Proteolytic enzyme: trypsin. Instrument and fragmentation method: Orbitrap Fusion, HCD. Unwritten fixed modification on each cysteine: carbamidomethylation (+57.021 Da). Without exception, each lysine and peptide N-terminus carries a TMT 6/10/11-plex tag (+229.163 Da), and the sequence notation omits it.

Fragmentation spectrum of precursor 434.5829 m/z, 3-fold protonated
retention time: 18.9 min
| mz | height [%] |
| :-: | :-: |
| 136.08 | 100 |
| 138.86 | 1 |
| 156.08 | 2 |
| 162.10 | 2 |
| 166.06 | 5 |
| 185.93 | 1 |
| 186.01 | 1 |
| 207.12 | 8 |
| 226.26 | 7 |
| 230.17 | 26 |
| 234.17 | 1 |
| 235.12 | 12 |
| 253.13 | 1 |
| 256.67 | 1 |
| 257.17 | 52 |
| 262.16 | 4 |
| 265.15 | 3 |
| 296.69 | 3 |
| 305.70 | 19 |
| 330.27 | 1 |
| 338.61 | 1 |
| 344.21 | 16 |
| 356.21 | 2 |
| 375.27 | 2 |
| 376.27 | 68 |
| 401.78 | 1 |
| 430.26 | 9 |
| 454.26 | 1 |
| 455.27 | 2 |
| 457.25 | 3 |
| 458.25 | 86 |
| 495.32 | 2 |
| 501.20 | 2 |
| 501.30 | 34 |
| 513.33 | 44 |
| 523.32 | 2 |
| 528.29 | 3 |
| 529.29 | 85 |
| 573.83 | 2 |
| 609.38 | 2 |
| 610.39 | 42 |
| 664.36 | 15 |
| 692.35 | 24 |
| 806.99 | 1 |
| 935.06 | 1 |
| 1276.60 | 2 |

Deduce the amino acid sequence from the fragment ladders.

A precursor at m/z 434.5829 with charge 3+ means a neutral mass of 1300.727 Da.

y series | from C-terminus | start H2O + H+ (19.018):
y1 376.27: +357.25 = K(+229.16)
y2 513.33: +137.06 = H
y3 610.39: +97.06 = P
Delta mass, final y ion to intact peptide (MH+): 691.34 = a gap (residues unknown)

b series | from N-terminus | start H+ (1.007):
b1 344.21: +343.20 = N with the terminal +229.16
b2 458.25: +114.04 = N
b3 529.29: +71.04 = A
b4 692.35: +163.06 = Y
(MH+ - H2O) less the final b ion: 591.37 = a gap (residues unknown)

The match is NNAYPHK (calculated mass 1300.729 Da).

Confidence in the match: 0.99
Assigned peaks:
136.08	immonium Y
458.25	b2
529.29	b3
376.27	y1
257.17	y2²⁺
513.33	y2
610.39	y3
501.30	a3
230.17	tag ion
692.35	b4
305.70	y3²⁺
344.21	b1
664.36	a4
235.12	internal PH
430.26	a2
207.12	internal PH-CO